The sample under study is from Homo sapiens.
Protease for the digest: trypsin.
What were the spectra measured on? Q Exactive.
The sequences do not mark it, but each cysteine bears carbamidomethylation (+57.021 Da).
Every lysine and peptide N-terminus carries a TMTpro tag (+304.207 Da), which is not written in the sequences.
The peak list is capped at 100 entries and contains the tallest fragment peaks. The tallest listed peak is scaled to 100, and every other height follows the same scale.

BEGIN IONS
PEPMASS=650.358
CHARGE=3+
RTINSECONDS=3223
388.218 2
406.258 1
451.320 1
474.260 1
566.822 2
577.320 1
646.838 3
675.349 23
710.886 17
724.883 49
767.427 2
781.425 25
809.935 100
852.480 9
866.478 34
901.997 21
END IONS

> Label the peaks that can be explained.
[(388.22, "y4"), (406.26, "b1 +T"), (577.32, "b3 +GN"), (566.82, "b9(2+)"), (646.84, "b10(2+) +C"), (675.35, "b11(2+) +G"), (724.88, "b12(2+) +V"), (781.43, "b13(2+) +I"), (809.94, "b14(2+) +G"), (866.48, "b15(2+) +I"), (902.00, "b16(2+) +A")]

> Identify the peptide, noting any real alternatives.
TGNAGSRLACGVIGIAQ [0.99]

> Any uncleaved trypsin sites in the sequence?
No cut occurred after R7, so the count is 1.

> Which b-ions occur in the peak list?
b1, b3, b9, b10, b11, b12, b13, b14, b15 and b16.

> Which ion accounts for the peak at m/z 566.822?
m/z 566.822 is b9(2+): the first 9 residues (TGNAGSRLA), charge 2+.